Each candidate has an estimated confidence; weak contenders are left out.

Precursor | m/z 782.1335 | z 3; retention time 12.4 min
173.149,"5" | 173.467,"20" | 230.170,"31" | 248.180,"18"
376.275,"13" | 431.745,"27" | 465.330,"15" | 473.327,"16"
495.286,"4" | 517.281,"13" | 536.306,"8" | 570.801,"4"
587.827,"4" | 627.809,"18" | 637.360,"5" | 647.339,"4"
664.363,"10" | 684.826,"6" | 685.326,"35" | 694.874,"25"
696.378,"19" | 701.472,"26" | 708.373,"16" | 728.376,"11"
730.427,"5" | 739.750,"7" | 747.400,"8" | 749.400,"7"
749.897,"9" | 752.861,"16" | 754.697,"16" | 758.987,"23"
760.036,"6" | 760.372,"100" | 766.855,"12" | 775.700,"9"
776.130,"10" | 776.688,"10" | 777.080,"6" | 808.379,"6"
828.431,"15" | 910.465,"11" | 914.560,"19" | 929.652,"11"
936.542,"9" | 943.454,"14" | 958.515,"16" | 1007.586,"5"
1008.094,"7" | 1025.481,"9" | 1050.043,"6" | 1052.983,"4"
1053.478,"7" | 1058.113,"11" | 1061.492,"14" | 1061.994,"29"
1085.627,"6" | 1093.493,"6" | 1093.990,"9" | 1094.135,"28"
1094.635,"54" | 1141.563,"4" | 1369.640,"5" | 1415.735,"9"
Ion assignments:
m/z 230.170: intact tag
m/z 376.275: y1
m/z 465.330: y4++
m/z 473.327: y2
m/z 517.281: b3
m/z 701.472: y6++
m/z 708.373: b9++
m/z 749.400: b10-NH3++
m/z 749.897: b10-NH3++ isotope
m/z 758.987: y7++
m/z 776.130: parent-H2O+++
m/z 828.431: b6
m/z 914.560: y10++
m/z 929.652: y4
m/z 936.542: b11++
m/z 943.454: b7
m/z 1007.586: y12++
m/z 1008.094: y12++ isotope
m/z 1415.735: b9
Possible sequences: {"(+229.16)-TGEPVDDK(+229.16)DVK(+229.16)PK(+229.16)": "near certain, 99%"}
PTMs: a TMT 6/10/11-plex tag on the N-terminus, a TMT 6/10/11-plex tag on K8, a TMT 6/10/11-plex tag on K11 and a TMT 6/10/11-plex tag on K13; Share of listed intensity explained: 29%; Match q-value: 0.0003; From protein: Fatty acid synthase subunit alpha (CTHT_0037740, G0S866); Protein's organism: Chaetomium thermophilum; Measured neutral mass: 2343.379 Da; Order not fixed by the main ion series: G2-E3, P4-D6, K8-D9, V10-K11

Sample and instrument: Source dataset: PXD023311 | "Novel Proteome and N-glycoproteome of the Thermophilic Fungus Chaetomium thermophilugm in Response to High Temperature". Derived from Thermochaetoides thermophila. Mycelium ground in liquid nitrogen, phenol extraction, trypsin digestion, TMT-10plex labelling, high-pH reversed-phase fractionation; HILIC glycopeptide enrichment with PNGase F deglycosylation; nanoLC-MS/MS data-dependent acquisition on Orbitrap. Proteolysis: trypsin. Peptides were fragmented with HCD and the spectra were recorded on Q Exactive Plus.